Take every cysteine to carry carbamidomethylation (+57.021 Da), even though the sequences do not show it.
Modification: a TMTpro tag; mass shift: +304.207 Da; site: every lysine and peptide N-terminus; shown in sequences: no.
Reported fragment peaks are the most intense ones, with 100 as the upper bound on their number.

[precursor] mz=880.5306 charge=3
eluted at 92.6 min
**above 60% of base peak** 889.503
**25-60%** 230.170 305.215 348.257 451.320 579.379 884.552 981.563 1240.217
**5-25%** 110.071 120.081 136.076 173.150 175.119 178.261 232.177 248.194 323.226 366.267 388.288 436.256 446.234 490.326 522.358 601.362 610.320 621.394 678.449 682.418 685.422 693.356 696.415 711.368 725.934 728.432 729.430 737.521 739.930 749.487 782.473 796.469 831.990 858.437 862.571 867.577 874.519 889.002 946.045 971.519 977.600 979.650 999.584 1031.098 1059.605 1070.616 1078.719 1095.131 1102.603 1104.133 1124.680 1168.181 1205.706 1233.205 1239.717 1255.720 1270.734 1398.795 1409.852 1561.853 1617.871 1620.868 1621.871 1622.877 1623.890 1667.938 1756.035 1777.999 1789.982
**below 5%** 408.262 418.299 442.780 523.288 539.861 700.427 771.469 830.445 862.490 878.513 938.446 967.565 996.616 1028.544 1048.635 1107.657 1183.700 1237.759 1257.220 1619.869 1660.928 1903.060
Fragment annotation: -
Matches: unidentified
Observed mass: 2638.570 Da

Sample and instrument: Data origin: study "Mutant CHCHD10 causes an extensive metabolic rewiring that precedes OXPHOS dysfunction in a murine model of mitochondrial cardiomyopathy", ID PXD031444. Taxonomy: Mus musculus. Proteolysis: trypsin. Run on Orbitrap Fusion Lumos, fragmented with HCD.